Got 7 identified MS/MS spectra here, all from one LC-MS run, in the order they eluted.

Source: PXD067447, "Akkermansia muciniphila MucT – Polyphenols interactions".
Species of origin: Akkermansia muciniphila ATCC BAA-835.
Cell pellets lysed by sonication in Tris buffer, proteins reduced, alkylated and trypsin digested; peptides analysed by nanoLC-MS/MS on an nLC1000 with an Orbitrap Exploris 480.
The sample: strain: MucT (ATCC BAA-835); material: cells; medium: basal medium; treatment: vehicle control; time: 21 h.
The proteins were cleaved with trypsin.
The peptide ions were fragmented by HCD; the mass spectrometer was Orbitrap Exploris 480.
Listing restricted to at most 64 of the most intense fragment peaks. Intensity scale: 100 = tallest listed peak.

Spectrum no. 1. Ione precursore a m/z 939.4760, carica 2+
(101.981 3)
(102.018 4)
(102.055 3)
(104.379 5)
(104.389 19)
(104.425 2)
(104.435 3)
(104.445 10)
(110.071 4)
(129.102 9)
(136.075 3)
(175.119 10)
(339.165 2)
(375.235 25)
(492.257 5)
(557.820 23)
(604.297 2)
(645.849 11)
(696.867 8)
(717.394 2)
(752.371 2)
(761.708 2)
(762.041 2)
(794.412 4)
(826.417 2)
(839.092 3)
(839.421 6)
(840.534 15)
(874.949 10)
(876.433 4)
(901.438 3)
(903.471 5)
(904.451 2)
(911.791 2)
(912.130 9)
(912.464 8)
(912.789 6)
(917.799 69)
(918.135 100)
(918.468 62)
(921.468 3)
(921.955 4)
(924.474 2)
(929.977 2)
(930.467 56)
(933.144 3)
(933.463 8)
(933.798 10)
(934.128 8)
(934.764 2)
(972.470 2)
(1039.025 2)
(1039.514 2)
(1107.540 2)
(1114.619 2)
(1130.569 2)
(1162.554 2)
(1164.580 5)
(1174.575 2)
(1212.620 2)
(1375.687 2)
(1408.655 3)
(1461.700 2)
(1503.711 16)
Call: EAGVEYDLQRINDISR - 0.99
Mods: none | Calculated mass: 1876.9279 Da | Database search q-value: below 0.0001 | Protein match: Dihydroxy-acid dehydratase (ilvD, B2UR52) | Order not fixed by the main ion series: G3-E5, Y6-D7, L8-R10, N12-D13, I14-S15
Annotated peaks:
(101.981 3) unassigned
(102.018 4) unassigned
(102.055 3) a1
(104.379 5) unassigned
(104.389 19) unassigned
(104.425 2) unassigned
(104.435 3) unassigned
(104.445 10) unassigned
(110.071 4) unassigned
(129.102 9) unassigned
(136.075 3) immonium Y
(175.119 10) y1
(339.165 2) b4-H2O
(375.235 25) y3
(492.257 5) unassigned
(557.820 23) y9++
(604.297 2) y5
(645.849 11) unassigned
(696.867 8) y11++
(717.394 2) y6
(752.371 2) b13++
(761.708 2) unassigned
(762.041 2) unassigned
(794.412 4) unassigned
(826.417 2) unassigned
(839.092 3) unassigned
(839.421 6) y14++
(840.534 15) unassigned
(874.949 10) y15++
(876.433 4) unassigned
(901.438 3) unassigned
(903.471 5) unassigned
(904.451 2) unassigned
(911.791 2) unassigned
(912.130 9) unassigned
(912.464 8) unassigned
(912.789 6) unassigned
(917.799 69) unassigned
(918.135 100) unassigned
(918.468 62) unassigned
(921.468 3) unassigned
(921.955 4) unassigned
(924.474 2) unassigned
(929.977 2) unassigned
(930.467 56) parent-H2O++
(933.144 3) unassigned
(933.463 8) unassigned
(933.798 10) unassigned
(934.128 8) unassigned
(934.764 2) unassigned
(972.470 2) unassigned
(1039.025 2) unassigned
(1039.514 2) unassigned
(1107.540 2) unassigned
(1114.619 2) y9
(1130.569 2) unassigned
(1162.554 2) unassigned
(1164.580 5) unassigned
(1174.575 2) unassigned
(1212.620 2) y10-NH3
(1375.687 2) y11-NH3
(1408.655 3) unassigned
(1461.700 2) unassigned
(1503.711 16) b13

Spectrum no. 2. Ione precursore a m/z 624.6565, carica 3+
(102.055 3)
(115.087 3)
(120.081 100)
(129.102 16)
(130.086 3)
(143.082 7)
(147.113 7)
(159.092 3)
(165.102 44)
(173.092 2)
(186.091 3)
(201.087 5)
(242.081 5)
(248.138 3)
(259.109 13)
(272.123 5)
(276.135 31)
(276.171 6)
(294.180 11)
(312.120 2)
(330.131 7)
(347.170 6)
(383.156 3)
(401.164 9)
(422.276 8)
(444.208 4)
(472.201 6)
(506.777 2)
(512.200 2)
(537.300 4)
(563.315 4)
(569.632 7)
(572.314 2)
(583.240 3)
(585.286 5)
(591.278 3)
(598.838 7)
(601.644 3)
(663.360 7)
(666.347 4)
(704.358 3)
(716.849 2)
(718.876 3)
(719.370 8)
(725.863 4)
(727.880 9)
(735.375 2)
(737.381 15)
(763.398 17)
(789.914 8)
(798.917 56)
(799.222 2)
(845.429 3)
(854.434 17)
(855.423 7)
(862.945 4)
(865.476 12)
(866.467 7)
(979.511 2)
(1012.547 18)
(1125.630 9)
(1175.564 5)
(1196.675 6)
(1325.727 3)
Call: FQAAEEALFKAEDKFK - 0.99
Mods: none | Calculated mass: 1870.9465 Da | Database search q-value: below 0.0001 | Protein match: Uncharacterized protein (Amuc_0126, B2ULS6) | Order not fixed by the main ion series: none
Annotated peaks:
(102.055 3) immonium E
(115.087 3) internal-AA-CO
(120.081 100) immonium F
(129.102 16) y1-H2O
(130.086 3) y1-NH3
(143.082 7) internal-AA
(147.113 7) y1
(159.092 3) unassigned
(165.102 44) unassigned
(173.092 2) internal-AE-CO
(186.091 3) unassigned
(201.087 5) internal-AE
(242.081 5) unassigned
(248.138 3) a2
(259.109 13) b2-NH3
(272.123 5) internal-AAE
(276.135 31) b2
(276.171 6) y2-H2O
(294.180 11) y2
(312.120 2) internal-AEE-H2O
(330.131 7) internal-AEE
(347.170 6) b3
(383.156 3) unassigned
(401.164 9) internal-AAEE
(422.276 8) y3
(444.208 4) internal-KAED
(472.201 6) unassigned
(506.777 2) y8++
(512.200 2) unassigned
(537.300 4) y4
(563.315 4) y9++
(569.632 7) unassigned
(572.314 2) unassigned
(583.240 3) unassigned
(585.286 5) unassigned
(591.278 3) unassigned
(598.838 7) y10++
(601.644 3) unassigned
(663.360 7) y11++
(666.347 4) y5
(704.358 3) unassigned
(716.849 2) b13-H2O++
(718.876 3) y12-H2O++
(719.370 8) y6-H2O
(725.863 4) unassigned
(727.880 9) y12++
(735.375 2) unassigned
(737.381 15) y6
(763.398 17) y13++
(789.914 8) y14-H2O++
(798.917 56) y14++
(799.222 2) unassigned
(845.429 3) unassigned
(854.434 17) unassigned
(855.423 7) unassigned
(862.945 4) y15++
(865.476 12) y7
(866.467 7) unassigned
(979.511 2) unassigned
(1012.547 18) y8
(1125.630 9) y9
(1175.564 5) unassigned
(1196.675 6) y10
(1325.727 3) unassigned

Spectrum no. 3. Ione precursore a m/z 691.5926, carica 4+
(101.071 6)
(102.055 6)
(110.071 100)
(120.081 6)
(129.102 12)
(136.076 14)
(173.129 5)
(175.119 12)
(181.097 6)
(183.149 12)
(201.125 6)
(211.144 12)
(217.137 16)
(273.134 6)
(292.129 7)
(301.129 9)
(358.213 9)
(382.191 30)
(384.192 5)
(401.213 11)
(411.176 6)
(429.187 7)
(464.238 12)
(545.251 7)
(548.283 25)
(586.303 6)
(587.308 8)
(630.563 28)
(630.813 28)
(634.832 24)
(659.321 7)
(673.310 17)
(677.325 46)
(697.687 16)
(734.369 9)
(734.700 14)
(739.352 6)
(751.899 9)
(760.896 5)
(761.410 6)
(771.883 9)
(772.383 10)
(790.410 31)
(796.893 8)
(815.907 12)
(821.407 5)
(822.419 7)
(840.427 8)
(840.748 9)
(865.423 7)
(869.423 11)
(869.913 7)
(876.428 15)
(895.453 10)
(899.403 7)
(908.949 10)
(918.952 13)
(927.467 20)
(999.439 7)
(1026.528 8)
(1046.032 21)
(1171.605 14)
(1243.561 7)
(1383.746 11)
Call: MIHYQPELCQHPLFVHIEFPER - 0.99
Mods: none | Calculated mass: 2762.3461 Da | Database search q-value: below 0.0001 | Protein match: threonine ammonia-lyase (Amuc_0585, B2UPE5) | Order not fixed by the main ion series: M1-I2, P6-E7, C9-Q10, P20-E21
Annotated peaks:
(101.071 6) immonium Q
(102.055 6) immonium E
(110.071 100) immonium H
(120.081 6) immonium F
(129.102 12) unassigned
(136.076 14) immonium Y
(173.129 5) unassigned
(175.119 12) y1
(181.097 6) unassigned
(183.149 12) internal-PL-CO
(201.125 6) unassigned
(211.144 12) internal-PL
(217.137 16) a2
(273.134 6) b4++
(292.129 7) internal-YQ
(301.129 9) internal-HY
(358.213 9) internal-PLF
(382.191 30) b3
(384.192 5) y3-NH3
(401.213 11) y3
(411.176 6) unassigned
(429.187 7) internal-HYQ
(464.238 12) y7++
(545.251 7) b4
(548.283 25) y4
(586.303 6) unassigned
(587.308 8) y9++
(630.563 28) y20++++
(630.813 28) y20++++ 13C
(634.832 24) y10-H2O++
(659.321 7) y5-H2O
(673.310 17) b5
(677.325 46) y5
(697.687 16) y17+++
(734.369 9) unassigned
(734.700 14) unassigned
(739.352 6) b12++
(751.899 9) y12-H2O++
(760.896 5) y12++
(761.410 6) unassigned
(771.883 9) unassigned
(772.383 10) unassigned
(790.410 31) y6
(796.893 8) unassigned
(815.907 12) unassigned
(821.407 5) unassigned
(822.419 7) unassigned
(840.427 8) y20+++
(840.748 9) unassigned
(865.423 7) unassigned
(869.423 11) b14++
(869.913 7) unassigned
(876.428 15) y14++
(895.453 10) unassigned
(899.403 7) b7
(908.949 10) unassigned
(918.952 13) b15++
(927.467 20) y7
(999.439 7) unassigned
(1026.528 8) y8
(1046.032 21) y17++
(1171.605 14) unassigned
(1243.561 7) b10
(1383.746 11) y11

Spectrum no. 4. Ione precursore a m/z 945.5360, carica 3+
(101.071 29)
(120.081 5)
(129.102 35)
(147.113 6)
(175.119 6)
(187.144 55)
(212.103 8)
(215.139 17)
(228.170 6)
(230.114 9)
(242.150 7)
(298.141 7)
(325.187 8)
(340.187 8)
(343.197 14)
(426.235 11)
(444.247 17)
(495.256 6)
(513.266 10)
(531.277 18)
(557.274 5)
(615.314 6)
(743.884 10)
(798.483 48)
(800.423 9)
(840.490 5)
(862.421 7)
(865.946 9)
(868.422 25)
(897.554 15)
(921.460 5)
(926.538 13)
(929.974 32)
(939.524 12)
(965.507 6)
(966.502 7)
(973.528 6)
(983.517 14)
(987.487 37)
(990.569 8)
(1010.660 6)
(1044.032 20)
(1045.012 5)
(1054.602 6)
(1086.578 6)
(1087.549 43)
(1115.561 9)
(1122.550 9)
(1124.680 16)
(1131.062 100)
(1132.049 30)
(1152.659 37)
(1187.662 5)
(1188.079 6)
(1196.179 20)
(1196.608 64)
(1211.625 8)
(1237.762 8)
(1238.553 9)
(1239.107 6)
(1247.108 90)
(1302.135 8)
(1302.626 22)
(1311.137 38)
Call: ESVKSPVQGAPLEFQLNLVPVRDALK - 0.90
Mods: none | Calculated mass: 2833.5702 Da | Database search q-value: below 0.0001 | Protein match: Uncharacterized protein (Amuc_0513, B2UNY1) | Order not fixed by the main ion series: E1-V3, P6-V7, G9-A10, P11-Q15, N17-L18, P20-L25
Annotated peaks:
(101.071 29) immonium Q
(120.081 5) immonium F
(129.102 35) y1-H2O
(147.113 6) y1
(175.119 6) unassigned
(187.144 55) unassigned
(212.103 8) unassigned
(215.139 17) unassigned
(228.170 6) unassigned
(230.114 9) unassigned
(242.150 7) unassigned
(298.141 7) b3-H2O
(325.187 8) internal-PVQ
(340.187 8) internal-PLE
(343.197 14) unassigned
(426.235 11) b4-H2O
(444.247 17) b4
(495.256 6) unassigned
(513.266 10) b5-H2O
(531.277 18) b5
(557.274 5) unassigned
(615.314 6) internal-PLEFQ
(743.884 10) unassigned
(798.483 48) y7
(800.423 9) unassigned
(840.490 5) y23+++
(862.421 7) unassigned
(865.946 9) unassigned
(868.422 25) unassigned
(897.554 15) y8
(921.460 5) unassigned
(926.538 13) y16++
(929.974 32) unassigned
(939.524 12) parent-H2O+++
(965.507 6) b10-H2O
(966.502 7) b10-H2O 13C
(973.528 6) unassigned
(983.517 14) b10
(987.487 37) unassigned
(990.569 8) y18++
(1010.660 6) unassigned
(1044.032 20) unassigned
(1045.012 5) unassigned
(1054.602 6) y19++
(1086.578 6) unassigned
(1087.549 43) unassigned
(1115.561 9) unassigned
(1122.550 9) unassigned
(1124.680 16) y10
(1131.062 100) unassigned
(1132.049 30) unassigned
(1152.659 37) y21++
(1187.662 5) y22-NH3++
(1188.079 6) unassigned
(1196.179 20) y22++
(1196.608 64) unassigned
(1211.625 8) unassigned
(1237.762 8) y11
(1238.553 9) unassigned
(1239.107 6) unassigned
(1247.108 90) unassigned
(1302.135 8) unassigned
(1302.626 22) unassigned
(1311.137 38) unassigned

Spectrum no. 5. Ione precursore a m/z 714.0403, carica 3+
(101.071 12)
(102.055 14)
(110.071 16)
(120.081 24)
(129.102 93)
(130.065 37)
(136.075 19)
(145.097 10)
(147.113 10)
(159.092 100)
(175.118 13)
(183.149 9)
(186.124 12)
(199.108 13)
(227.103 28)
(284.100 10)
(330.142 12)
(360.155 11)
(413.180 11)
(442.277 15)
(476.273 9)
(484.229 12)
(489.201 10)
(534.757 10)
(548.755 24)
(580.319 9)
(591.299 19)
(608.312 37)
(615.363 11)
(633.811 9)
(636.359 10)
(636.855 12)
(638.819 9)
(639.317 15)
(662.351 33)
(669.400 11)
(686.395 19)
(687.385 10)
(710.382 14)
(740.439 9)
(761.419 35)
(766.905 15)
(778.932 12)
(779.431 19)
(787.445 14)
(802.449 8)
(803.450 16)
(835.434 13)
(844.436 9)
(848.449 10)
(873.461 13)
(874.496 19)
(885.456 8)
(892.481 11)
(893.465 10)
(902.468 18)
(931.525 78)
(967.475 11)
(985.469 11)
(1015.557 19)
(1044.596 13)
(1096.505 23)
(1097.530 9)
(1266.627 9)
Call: NKEHVPFDEIGIVWESIK - 0.99
Mods: none | Calculated mass: 2139.1001 Da | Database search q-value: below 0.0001 | Protein match: PA14 domain-containing protein (Amuc_1246, B2URI6) | Order not fixed by the main ion series: N1-V5, P6-D8, E15-I17
Annotated peaks:
(101.071 12) unassigned
(102.055 14) immonium E
(110.071 16) immonium H
(120.081 24) immonium F
(129.102 93) y1-H2O
(130.065 37) unassigned
(136.075 19) unassigned
(145.097 10) unassigned
(147.113 10) y1
(159.092 100) immonium W
(175.118 13) unassigned
(183.149 9) unassigned
(186.124 12) unassigned
(199.108 13) unassigned
(227.103 28) unassigned
(284.100 10) unassigned
(330.142 12) unassigned
(360.155 11) internal-PFD
(413.180 11) unassigned
(442.277 15) unassigned
(476.273 9) y4
(484.229 12) b8++
(489.201 10) internal-PFDE
(534.757 10) unassigned
(548.755 24) b9++
(580.319 9) a5
(591.299 19) b5-NH3
(608.312 37) b5
(615.363 11) unassigned
(633.811 9) b11++
(636.359 10) unassigned
(636.855 12) unassigned
(638.819 9) unassigned
(639.317 15) unassigned
(662.351 33) y5
(669.400 11) unassigned
(686.395 19) unassigned
(687.385 10) unassigned
(710.382 14) unassigned
(740.439 9) unassigned
(761.419 35) y6
(766.905 15) y13++
(778.932 12) unassigned
(779.431 19) unassigned
(787.445 14) unassigned
(802.449 8) unassigned
(803.450 16) unassigned
(835.434 13) unassigned
(844.436 9) unassigned
(848.449 10) unassigned
(873.461 13) unassigned
(874.496 19) y7
(885.456 8) unassigned
(892.481 11) unassigned
(893.465 10) unassigned
(902.468 18) unassigned
(931.525 78) y8
(967.475 11) b8
(985.469 11) unassigned
(1015.557 19) unassigned
(1044.596 13) y9
(1096.505 23) b9
(1097.530 9) unassigned
(1266.627 9) b11

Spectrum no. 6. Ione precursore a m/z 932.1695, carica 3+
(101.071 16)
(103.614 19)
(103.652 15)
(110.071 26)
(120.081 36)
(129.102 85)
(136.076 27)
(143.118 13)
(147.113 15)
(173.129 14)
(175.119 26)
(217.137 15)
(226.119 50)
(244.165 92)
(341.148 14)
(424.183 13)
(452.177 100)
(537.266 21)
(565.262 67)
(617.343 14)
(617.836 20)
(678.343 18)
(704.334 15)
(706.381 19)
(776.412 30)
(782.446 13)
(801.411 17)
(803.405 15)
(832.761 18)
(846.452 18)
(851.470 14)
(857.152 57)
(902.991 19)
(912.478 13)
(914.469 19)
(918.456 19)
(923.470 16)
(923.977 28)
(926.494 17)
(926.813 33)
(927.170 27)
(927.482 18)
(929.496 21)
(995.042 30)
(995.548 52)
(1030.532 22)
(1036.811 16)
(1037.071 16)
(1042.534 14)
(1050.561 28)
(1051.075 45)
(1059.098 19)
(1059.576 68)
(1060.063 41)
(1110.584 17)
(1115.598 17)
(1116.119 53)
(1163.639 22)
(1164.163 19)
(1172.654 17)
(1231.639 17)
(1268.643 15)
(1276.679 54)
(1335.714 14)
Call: (-17.03)-QDPQLIQGKLANGLTYFIRPNAEPK - 0.90
Mods: cyclisation to pyroglutamate on the N-terminus | Calculated mass: 2793.4814 Da | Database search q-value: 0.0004 | Protein match: Peptidase M16 domain protein (Amuc_0576, B2UPD6) | Order not fixed by the main ion series: Q1-Q4, G8-L14, Y16-E23
Annotated peaks:
(101.071 16) immonium Q
(103.614 19) unassigned
(103.652 15) unassigned
(110.071 26) unassigned
(120.081 36) immonium F
(129.102 85) y1-H2O
(136.076 27) immonium Y
(143.118 13) unassigned
(147.113 15) y1
(173.129 14) unassigned
(175.119 26) unassigned
(217.137 15) unassigned
(226.119 50) unassigned
(244.165 92) y2
(341.148 14) internal-DPQ
(424.183 13) a4
(452.177 100) b4
(537.266 21) a5
(565.262 67) b5
(617.343 14) unassigned
(617.836 20) y10++
(678.343 18) b6
(704.334 15) unassigned
(706.381 19) unassigned
(776.412 30) unassigned
(782.446 13) unassigned
(801.411 17) y14-H2O++
(803.405 15) unassigned
(832.761 18) unassigned
(846.452 18) unassigned
(851.470 14) unassigned
(857.152 57) unassigned
(902.991 19) unassigned
(912.478 13) unassigned
(914.469 19) unassigned
(918.456 19) unassigned
(923.470 16) unassigned
(923.977 28) unassigned
(926.494 17) parent-NH3+++
(926.813 33) unassigned
(927.170 27) unassigned
(927.482 18) b17-NH3++
(929.496 21) unassigned
(995.042 30) y18++
(995.548 52) y18++ 13C
(1030.532 22) unassigned
(1036.811 16) unassigned
(1037.071 16) unassigned
(1042.534 14) unassigned
(1050.561 28) y19-NH3++
(1051.075 45) unassigned
(1059.098 19) y19++
(1059.576 68) unassigned
(1060.063 41) unassigned
(1110.584 17) b20-NH3++
(1115.598 17) unassigned
(1116.119 53) unassigned
(1163.639 22) y21-NH3++
(1164.163 19) unassigned
(1172.654 17) unassigned
(1231.639 17) unassigned
(1268.643 15) unassigned
(1276.679 54) unassigned
(1335.714 14) y11

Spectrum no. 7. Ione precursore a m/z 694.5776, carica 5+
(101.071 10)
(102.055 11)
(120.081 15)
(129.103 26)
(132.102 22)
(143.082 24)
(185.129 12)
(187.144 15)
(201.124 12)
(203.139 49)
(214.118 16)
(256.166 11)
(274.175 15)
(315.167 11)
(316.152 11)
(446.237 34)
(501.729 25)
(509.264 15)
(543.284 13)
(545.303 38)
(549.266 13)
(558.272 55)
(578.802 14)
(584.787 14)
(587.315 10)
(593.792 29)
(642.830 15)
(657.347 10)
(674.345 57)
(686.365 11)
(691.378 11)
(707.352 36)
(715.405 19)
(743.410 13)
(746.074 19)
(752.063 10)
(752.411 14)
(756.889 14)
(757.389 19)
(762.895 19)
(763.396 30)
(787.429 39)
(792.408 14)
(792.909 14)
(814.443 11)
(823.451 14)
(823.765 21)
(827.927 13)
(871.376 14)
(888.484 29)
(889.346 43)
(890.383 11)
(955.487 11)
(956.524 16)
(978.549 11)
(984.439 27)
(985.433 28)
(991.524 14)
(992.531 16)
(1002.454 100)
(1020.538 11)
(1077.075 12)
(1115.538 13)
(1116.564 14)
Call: AKREAEELSAAQEVAAKISGLTVDLTLEVGQGGK - 0.90
Mods: none | Calculated mass: 3467.8471 Da | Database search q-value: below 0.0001 | Protein match: Large ribosomal subunit protein bL9 (rplI, B2URE5) | Order not fixed by the main ion series: A1-A10, K17-G20, V23-D24, G30-K34
Annotated peaks:
(101.071 10) immonium Q
(102.055 11) immonium E
(120.081 15) unassigned
(129.103 26) y1-H2O
(132.102 22) unassigned
(143.082 24) unassigned
(185.129 12) unassigned
(187.144 15) unassigned
(201.124 12) unassigned
(203.139 49) unassigned
(214.118 16) unassigned
(256.166 11) unassigned
(274.175 15) unassigned
(315.167 11) unassigned
(316.152 11) internal-TVD
(446.237 34) y5
(501.729 25) unassigned
(509.264 15) unassigned
(543.284 13) b10++
(545.303 38) y6
(549.266 13) unassigned
(558.272 55) unassigned
(578.802 14) b11++
(584.787 14) unassigned
(587.315 10) unassigned
(593.792 29) unassigned
(642.830 15) b12++
(657.347 10) unassigned
(674.345 57) y7
(686.365 11) unassigned
(691.378 11) unassigned
(707.352 36) b13++
(715.405 19) y14++
(743.410 13) unassigned
(746.074 19) unassigned
(752.063 10) b22+++
(752.411 14) unassigned
(756.889 14) b14++
(757.389 19) b14++ 13C
(762.895 19) unassigned
(763.396 30) unassigned
(787.429 39) y8
(792.408 14) b15++
(792.909 14) b15++ 13C
(814.443 11) unassigned
(823.451 14) b24+++
(823.765 21) unassigned
(827.927 13) b16++
(871.376 14) unassigned
(888.484 29) y9
(889.346 43) unassigned
(890.383 11) unassigned
(955.487 11) unassigned
(956.524 16) unassigned
(978.549 11) unassigned
(984.439 27) unassigned
(985.433 28) unassigned
(991.524 14) unassigned
(992.531 16) unassigned
(1002.454 100) unassigned
(1020.538 11) b20++
(1077.075 12) b21++
(1115.538 13) unassigned
(1116.564 14) unassigned
Further peaks fit a co-eluting peptide: VNTAEMGDAIIAAL [z=2] - y1 132.102, y2 203.139, b2 214.118, y3 274.175, b3 315.167, b10 1002.454, b11 1115.538